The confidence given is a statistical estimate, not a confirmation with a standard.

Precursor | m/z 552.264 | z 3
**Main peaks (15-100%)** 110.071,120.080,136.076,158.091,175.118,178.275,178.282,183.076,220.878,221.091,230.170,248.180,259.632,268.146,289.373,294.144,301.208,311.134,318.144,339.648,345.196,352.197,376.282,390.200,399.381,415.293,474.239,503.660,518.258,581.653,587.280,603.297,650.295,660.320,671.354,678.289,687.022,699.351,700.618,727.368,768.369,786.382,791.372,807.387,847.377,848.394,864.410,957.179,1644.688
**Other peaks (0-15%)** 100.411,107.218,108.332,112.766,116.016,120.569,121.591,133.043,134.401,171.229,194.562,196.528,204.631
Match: [+229.1629]-C[+57.0215]QC[+57.0215]LGFGSGHFR - confident, 99%
Elemental formula: C68[13C]4H108N21[15N]O19S2
Theoretical neutral mass: 1653.7707 Da
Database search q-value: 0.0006
Peptide ends: one end was not made by the enzyme
Stretches of unproven order: S8-F11
Peaks accounted for: imm(H) 110.071, imm(F) 120.080, imm(C(cam)) 133.043, y1-NH3+ 158.091, y1+ 175.118, intact tag 230.170, b1+ 390.200, b2+ 518.258, y5+ 603.297, a3+ 650.295, y6+ 660.320, b3+ 678.289, b4+ 791.372, y7+ 807.387, y8-NH3+ 847.377, b5+ 848.394, y8+ 864.410

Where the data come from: The study covers Canis lupus familiaris and Angiostrongylus vasorum. The sample: material: serum; health: healthy; tmt channels: Angiostrongylus vasorum ESP-treated and PBS control, 5 dogs each; extract: post-polymer N-terminal peptides (TAILS). Proteolysis was carried out with trypsin. Run on Orbitrap Fusion Lumos, fragmented with HCD.